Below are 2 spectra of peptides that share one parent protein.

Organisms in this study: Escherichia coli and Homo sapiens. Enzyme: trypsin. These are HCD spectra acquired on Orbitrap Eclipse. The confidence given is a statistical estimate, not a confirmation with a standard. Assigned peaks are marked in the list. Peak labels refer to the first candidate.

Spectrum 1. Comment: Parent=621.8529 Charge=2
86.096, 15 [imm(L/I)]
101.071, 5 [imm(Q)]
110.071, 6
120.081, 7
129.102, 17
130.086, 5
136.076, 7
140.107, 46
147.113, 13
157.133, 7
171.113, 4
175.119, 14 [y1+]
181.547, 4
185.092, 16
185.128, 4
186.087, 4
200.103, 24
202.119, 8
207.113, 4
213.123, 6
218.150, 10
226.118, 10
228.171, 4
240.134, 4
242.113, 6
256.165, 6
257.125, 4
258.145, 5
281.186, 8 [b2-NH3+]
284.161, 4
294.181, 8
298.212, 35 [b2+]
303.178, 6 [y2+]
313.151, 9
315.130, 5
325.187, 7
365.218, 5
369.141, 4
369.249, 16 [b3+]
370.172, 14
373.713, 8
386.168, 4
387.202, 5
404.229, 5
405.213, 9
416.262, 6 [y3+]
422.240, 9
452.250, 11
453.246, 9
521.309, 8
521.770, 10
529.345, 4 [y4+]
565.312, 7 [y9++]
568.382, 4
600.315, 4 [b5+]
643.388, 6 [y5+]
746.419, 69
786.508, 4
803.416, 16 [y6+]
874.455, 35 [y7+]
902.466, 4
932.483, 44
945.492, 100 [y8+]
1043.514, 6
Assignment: LK[Propionyl]AAC[Carbamidomethyl]NLLQR
Confidence: good

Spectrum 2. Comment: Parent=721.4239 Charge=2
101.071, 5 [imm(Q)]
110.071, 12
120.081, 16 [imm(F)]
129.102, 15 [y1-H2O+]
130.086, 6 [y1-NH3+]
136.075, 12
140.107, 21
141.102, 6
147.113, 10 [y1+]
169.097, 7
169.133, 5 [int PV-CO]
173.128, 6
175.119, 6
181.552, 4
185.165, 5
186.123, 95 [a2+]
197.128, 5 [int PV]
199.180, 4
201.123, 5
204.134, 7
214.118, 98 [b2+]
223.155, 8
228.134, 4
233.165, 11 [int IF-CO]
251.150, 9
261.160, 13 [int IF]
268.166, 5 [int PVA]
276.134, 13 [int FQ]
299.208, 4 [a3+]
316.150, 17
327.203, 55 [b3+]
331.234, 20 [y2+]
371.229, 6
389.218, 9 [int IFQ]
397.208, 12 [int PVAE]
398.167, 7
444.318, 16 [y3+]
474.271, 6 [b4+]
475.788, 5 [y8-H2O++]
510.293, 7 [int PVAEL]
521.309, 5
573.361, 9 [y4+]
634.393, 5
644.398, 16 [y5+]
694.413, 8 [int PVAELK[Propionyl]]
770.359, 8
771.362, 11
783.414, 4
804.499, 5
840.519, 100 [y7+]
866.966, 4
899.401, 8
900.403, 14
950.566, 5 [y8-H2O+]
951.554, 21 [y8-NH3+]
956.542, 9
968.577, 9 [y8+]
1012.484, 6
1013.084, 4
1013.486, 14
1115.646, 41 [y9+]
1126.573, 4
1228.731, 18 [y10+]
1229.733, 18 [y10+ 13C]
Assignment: NVIFQPVAELK[Propionyl]K
Confidence: good

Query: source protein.
ATP-dependent 6-phosphofructokinase, platelet type (PFKP, Q01813, Homo sapiens).

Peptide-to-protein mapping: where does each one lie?
LKAACNLLQR (108-117), NVIFQPVAELKK (726-737).

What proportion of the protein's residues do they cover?
Of 784 residues, they cover 22 (3%).